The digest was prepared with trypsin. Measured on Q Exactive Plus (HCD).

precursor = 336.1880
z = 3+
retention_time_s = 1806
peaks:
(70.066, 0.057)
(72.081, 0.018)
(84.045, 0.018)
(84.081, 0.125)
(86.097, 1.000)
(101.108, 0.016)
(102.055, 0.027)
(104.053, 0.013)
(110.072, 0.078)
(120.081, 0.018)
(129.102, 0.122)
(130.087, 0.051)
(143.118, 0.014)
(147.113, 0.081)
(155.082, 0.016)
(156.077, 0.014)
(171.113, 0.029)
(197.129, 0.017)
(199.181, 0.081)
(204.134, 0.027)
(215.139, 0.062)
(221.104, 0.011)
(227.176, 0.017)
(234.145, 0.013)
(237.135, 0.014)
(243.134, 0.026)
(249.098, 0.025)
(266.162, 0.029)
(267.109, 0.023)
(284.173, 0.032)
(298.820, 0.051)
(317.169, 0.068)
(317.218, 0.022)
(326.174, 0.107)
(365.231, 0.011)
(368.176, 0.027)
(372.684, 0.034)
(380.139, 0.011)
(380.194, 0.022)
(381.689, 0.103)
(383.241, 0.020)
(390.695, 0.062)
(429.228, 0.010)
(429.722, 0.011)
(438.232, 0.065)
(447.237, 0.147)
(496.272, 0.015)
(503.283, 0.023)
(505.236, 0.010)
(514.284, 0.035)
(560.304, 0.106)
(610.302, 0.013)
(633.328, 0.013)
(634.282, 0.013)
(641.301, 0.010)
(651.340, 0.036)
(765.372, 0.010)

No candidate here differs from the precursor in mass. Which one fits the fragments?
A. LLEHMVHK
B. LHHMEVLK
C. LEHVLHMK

A, sequence LLEHMVHK.

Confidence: very strong
Fragment ions: V immonium 72.08 | E-H2O immonium 84.05 | K-NH3 immonium 84.08 | L/I immonium 86.10 | K immonium 101.11 | E immonium 102.06 | M immonium 104.05 | H immonium 110.07 | y1-H2O 129.10 | y1-NH3 130.09 | y1 147.11 | a2 199.18 | int LE-CO 215.14 | b2 227.18 | int VH 237.14 | int LE 243.13 | int EH-H2O 249.10 | y2-H2O 266.16 | int EH 267.11 | y2 284.17 | y5(2+) 326.17 | y3-H2O 365.23 | int HMV 368.18 | int LEH 380.19 | y6-H2O(2+) 381.69 | y3 383.24 | y6(2+) 390.70 | y7-H2O(2+) 438.23 | y7(2+) 447.24 | y4-H2O 496.27 | int HMVH 505.24 | y4 514.28 | y5 651.34